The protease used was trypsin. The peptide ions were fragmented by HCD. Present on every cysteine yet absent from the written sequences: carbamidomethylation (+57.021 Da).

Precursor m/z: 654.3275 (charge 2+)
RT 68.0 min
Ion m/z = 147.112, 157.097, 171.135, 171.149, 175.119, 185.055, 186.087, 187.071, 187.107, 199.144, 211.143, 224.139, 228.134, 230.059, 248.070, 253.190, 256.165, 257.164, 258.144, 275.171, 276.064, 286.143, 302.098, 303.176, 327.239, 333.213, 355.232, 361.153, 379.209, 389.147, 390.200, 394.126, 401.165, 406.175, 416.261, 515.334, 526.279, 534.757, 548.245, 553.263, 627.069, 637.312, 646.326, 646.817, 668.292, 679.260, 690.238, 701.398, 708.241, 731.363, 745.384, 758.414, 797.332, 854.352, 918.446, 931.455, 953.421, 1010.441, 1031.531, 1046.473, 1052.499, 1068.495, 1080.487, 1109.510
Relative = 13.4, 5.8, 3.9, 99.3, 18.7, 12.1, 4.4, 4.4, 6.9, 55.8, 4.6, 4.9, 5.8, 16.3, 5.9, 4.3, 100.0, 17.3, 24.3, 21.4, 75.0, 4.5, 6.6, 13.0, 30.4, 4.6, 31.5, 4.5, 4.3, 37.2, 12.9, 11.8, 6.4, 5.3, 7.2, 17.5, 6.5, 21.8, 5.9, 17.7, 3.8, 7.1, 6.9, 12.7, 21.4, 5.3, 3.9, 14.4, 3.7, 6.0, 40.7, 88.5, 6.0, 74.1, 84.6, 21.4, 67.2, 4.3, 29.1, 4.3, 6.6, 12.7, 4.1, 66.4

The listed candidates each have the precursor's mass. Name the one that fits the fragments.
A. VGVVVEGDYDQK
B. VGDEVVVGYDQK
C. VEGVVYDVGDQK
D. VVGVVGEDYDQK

VVGVVGEDYDQK, candidate D. Match counts for b and y ions: 12 for A, 7 for B, 5 for C and 14 for D.

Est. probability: 99%
Peak identities:
b3: 256.17
a2: 171.15
b9: 918.45
y7: 854.35
y8: 953.42
y10: 1109.51
b2: 199.14
b4: 355.23
a4: 327.24
y2-NH3: 258.14
y2: 275.17
y5: 668.29
y4: 553.26
y1: 147.11
y3: 390.20
int. DYD: 394.13
int. GED: 302.10
y9: 1052.50
int. VGED: 401.17
y6: 797.33
int. VG: 157.10
int. GE: 187.07